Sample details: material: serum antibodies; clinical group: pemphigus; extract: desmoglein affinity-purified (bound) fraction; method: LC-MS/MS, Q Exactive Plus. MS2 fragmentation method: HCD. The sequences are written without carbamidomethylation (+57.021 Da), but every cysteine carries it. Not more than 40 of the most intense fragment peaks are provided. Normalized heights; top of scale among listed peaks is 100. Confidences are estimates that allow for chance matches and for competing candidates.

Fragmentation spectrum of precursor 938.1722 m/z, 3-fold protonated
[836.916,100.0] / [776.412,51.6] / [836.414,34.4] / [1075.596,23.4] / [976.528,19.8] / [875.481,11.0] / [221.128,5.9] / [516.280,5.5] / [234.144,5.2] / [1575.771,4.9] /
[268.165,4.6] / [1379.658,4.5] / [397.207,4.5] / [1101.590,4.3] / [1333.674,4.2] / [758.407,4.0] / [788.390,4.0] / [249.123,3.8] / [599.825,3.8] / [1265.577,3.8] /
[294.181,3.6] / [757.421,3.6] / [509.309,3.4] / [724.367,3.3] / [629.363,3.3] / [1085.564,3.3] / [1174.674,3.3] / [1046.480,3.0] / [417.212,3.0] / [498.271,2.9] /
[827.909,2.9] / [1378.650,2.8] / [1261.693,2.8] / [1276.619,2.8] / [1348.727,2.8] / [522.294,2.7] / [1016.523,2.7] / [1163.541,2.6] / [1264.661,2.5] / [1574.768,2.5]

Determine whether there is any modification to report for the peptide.
No.

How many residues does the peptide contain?
Residues: 28.

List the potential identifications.
TFPAVLQSSGLYSLSSVVTVPSSSLGTK
Match probability: 0.99

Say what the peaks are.
221.128 -> a2; 249.123 -> b2; 268.165 -> internal-PAV; 417.212 -> b4; 498.271 -> b5-H2O; 509.309 -> internal-PAVLQ; 516.280 -> b5; 629.363 -> b6; 757.421 -> b7; 758.407 -> y8-H2O; 776.412 -> y8; 875.481 -> y9; 976.528 -> y10; 1075.596 -> y11; 1101.590 -> b11; 1174.674 -> y12; 1261.693 -> y13; 1264.661 -> b12; 1333.674 -> b13-H2O; 1348.727 -> y14

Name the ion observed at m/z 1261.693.
The signal at m/z 1261.693 is annotated y13: the last 13 residues (SVVTVPSSSLGTK), charge 1+.

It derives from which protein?
Immunoglobulin heavy constant gamma 4 (IGHG4, P01861), residues 52 to 79.

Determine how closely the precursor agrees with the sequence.
The calculated m/z is 938.1708, so the error is +1.5 ppm.